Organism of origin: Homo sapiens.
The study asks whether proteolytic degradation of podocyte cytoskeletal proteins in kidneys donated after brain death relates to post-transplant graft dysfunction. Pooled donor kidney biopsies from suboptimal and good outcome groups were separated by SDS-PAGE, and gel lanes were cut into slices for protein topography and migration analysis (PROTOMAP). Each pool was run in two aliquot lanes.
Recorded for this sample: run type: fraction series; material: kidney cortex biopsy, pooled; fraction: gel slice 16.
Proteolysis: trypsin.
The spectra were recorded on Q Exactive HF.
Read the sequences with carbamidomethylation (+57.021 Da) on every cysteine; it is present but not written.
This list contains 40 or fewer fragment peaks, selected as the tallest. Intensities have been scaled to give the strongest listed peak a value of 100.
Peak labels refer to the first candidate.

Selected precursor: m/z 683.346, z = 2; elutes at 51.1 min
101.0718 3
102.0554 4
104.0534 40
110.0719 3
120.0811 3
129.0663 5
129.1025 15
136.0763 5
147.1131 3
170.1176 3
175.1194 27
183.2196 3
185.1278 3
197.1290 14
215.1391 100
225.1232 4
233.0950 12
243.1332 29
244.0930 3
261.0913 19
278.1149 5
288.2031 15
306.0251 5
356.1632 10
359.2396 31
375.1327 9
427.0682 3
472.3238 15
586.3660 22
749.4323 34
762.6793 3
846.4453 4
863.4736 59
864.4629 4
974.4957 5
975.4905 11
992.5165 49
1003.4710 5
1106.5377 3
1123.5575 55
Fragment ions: a1 102.0554, Imm-M 104.0534, Imm-Y 136.0763, y1 175.1194, internal-IA 185.1278, a2 215.1391, b2-H2O 225.1232, internal-ME-CO 233.0950, b2 243.1332, internal-EN 244.0930, internal-ME 261.0913, internal-NY 278.1149, y2 288.2031, b3-H2O 356.1632, y3 359.2396, internal-MEN 375.1327, y4 472.3238, y5 586.3660, y6 749.4323, y7-NH3 846.4453, y7 863.4736, y8-H2O 974.4957, y8-NH3 975.4905, y8 992.5165, y9-NH3 1106.5377, y9 1123.5575
Putative peptide: EIMENYNIALR - 0.99
Formula: C59H96N16O19S
Monoisotopic mass: 1364.6758 Da
Intensity explained: 89%
Bonds covered: 9 of 10
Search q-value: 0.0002
Residues the ladder does not order: E1-I2